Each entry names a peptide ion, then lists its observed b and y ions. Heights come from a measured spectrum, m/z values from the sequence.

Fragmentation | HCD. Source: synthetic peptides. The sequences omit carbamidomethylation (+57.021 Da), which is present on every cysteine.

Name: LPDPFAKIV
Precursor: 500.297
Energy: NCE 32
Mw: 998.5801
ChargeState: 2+
mz: [118.086, 211.144, 231.170, 326.171, 337.715, 359.265, 385.216, 395.229, 430.302, 443.755, 577.371, 641.329, 674.424, 769.424, 789.451, 886.503]
intensity: [9, 14, 17, 25, 55, 12, 7, 9, 12, 50, 14, 8, 100, 21, 26, 19]
ann: ["y1", "b2", "y2", "b3", "y6^2+", "y3", "b7^2+", "y7^2+", "y4", "y8^2+", "y5", "b6", "y6", "b7", "y7", "y8"]

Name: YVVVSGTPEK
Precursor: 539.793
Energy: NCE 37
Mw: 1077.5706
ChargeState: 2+
mz: [147.113, 263.139, 276.155, 359.193, 362.207, 373.208, 461.276, 474.256, 531.277, 618.309, 717.378, 816.446, 915.515]
intensity: [9, 69, 7, 1, 10, 100, 1, 5, 6, 29, 19, 25, 2]
ann: ["y1", "b2", "y2", "y7^2+", "b3", "y3", "b4", "y4", "y5", "y6", "y7", "y8", "y9"]

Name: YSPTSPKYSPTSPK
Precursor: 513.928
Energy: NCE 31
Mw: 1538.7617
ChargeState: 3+
mz: [147.113, 244.166, 251.103, 265.153, 331.198, 381.195, 390.200, 432.245, 454.248, 502.774, 529.298, 546.290, 596.814, 616.330, 645.340, 688.856, 761.383, 779.393, 907.488, 1004.541, 1091.573, 1192.621]
intensity: [6, 18, 22, 3, 4, 2, 1, 1, 3, 10, 12, 18, 15, 10, 100, 33, 5, 10, 1, 13, 5, 2]
ann: ["y1", "y2", "b2", "y5^2+", "y3", "b7^2+", "y7^2+", "y4", "y8^2+", "y9^2+", "y5", "y10^2+", "y11^2+", "y6", "y12^2+", "y13^2+", "b7", "y7", "y8", "y9", "y10", "y11"]

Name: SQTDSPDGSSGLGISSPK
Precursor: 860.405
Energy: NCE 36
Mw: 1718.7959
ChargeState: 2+
mz: [147.113, 216.098, 244.166, 317.146, 331.198, 418.230, 432.173, 519.205, 531.314, 588.335, 601.307, 644.823, 701.419, 758.441, 845.473, 932.505, 989.526, 1104.553, 1201.606, 1288.638, 1403.665, 1504.713]
intensity: [7, 100, 56, 15, 24, 36, 6, 6, 10, 46, 12, 2, 10, 23, 26, 11, 41, 20, 66, 17, 9, 8]
ann: ["y1", "b2", "y2", "b3", "y3", "y4", "b4", "b5", "y5", "y6", "y13^2+", "y14^2+", "y7", "y8", "y9", "y10", "y11", "y12", "y13", "y14", "y15", "y16"]

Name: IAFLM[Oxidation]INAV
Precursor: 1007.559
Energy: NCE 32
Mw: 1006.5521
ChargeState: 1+
mz: [185.128, 189.123, 303.166, 332.197, 416.250, 445.281, 563.286, 592.316, 676.370, 705.400, 819.443, 890.480]
intensity: [18, 2, 8, 100, 5, 36, 9, 93, 4, 17, 8, 12]
ann: ["b2", "y2", "y3", "b3", "y4", "b4", "y5", "b5", "y6", "b6", "b7", "b8"]